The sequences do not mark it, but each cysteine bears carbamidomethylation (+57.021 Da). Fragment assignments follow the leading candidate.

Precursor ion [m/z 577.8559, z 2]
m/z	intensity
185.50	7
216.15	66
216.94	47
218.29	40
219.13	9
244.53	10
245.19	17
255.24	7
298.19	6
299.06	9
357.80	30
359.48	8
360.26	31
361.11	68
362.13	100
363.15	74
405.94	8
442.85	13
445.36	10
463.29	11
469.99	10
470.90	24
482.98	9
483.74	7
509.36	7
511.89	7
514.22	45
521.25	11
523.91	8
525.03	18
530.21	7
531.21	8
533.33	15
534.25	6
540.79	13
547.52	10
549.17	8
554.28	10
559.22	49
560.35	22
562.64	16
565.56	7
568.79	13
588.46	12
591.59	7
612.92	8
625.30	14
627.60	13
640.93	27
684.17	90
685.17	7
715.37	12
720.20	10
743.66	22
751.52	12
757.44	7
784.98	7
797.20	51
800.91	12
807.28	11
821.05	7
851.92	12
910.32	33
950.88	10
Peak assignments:
- y5, 514.22
- y7, 684.17
- y8, 797.20
- y9, 910.32
- y10^2, 521.25
- b3, 357.80
- b4, 470.90
- b7-18, 720.20
- p-18^2, 568.79
- y7+i, 685.17
Assignment: LMILGIPNVGK
Assignment confidence: very strong, 99%
Elemental formula: C53H95N13O13S; Monoisotopic mass: 1153.6893 Da; Matched intensity: 24%; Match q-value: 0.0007; Species: Trichococcus patagoniensis; Residues the ladder does not order: G5-I6, P7-K11

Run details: Taxonomy: Trichococcus patagoniensis. The sample: strain: DSM 18806T; material: cells; treatment: growth at 0 °C; extract: French press lysate, in-gel tryptic digest; fraction: gel slice d. The protease here was trypsin. Mass spectrometer: LTQ Orbitrap. Fragmentation method: CID. Expect fragment mass errors of up to 0.5 m/z.